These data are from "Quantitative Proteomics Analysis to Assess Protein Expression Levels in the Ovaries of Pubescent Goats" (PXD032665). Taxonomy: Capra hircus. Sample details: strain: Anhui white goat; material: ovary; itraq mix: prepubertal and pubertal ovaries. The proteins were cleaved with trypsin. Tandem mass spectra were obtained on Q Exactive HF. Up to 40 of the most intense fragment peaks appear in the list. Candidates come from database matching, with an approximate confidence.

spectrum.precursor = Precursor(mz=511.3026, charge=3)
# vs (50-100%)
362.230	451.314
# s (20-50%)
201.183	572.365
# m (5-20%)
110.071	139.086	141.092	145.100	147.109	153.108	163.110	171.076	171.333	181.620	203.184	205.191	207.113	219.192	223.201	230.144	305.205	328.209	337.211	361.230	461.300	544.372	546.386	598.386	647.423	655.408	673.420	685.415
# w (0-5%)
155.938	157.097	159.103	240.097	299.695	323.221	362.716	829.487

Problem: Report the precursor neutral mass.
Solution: The calculation (m/z − 1.00728) × 3 returns 1530.886 Da.

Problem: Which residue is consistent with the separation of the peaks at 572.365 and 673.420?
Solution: Observed difference: 101.055. Matching residue: threonine (T). Residue mass: 101.048.

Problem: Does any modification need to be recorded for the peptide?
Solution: Yep: an iTRAQ 8-plex tag on the N-terminus and an iTRAQ 8-plex tag on K9.

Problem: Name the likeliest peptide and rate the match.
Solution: {"(+304.21)-GPLTSSSFK(+304.21)": "confident"}

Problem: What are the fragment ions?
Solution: 362.230 (b(1)) | 451.314 (y(1)) | 572.365 (b(3)) | 544.372 (a(3)) | 598.386 (y(2)) | 655.408 (b(4)-H2O) | 685.415 (y(3)) | 673.420 (b(4)) | 299.695 (y(2) 2+) | 829.487 (b(6)-H2O)